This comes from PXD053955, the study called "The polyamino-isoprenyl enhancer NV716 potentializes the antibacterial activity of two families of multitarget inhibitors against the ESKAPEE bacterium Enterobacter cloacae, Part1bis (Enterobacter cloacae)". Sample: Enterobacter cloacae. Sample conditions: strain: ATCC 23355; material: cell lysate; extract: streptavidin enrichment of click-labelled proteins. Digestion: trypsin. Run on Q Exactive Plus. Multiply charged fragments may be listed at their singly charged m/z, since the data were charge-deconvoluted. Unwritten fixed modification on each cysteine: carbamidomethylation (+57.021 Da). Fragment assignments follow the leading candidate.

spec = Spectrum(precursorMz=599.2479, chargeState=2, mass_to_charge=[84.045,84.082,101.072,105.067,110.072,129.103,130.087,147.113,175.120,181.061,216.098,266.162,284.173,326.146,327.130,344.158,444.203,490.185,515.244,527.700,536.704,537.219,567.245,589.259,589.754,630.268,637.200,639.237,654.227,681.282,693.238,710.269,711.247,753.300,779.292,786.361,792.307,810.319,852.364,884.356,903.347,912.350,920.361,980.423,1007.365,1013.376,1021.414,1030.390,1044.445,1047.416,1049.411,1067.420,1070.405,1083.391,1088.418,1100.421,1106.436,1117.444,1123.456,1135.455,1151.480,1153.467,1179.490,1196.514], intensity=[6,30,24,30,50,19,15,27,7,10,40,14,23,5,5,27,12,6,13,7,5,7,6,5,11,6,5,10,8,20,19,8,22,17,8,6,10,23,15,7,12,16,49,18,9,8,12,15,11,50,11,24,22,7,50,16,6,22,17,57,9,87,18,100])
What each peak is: 84.045 is Q-17 immonium, 84.082 is K-17 immonium, 101.072 is Q immonium, 110.072 is H immonium, 129.103 is y1-18, 130.087 is y1-17, 147.113 is y1, 216.098 is b2, 266.162 is y2-18, 284.173 is y2, 326.146 is b3-18, 327.130 is b3-17, 344.158 is b3, 444.203 is y3, 515.244 is y4, 637.200 is y5-17, 654.227 is y5
Likeliest peptide: SQQVTDACHK with an aluminium ion in place of three protons (+23.958 Da); the site is not settled
Conf.: very likely
Other contenders: -
Neutral mass: 1196.481 Da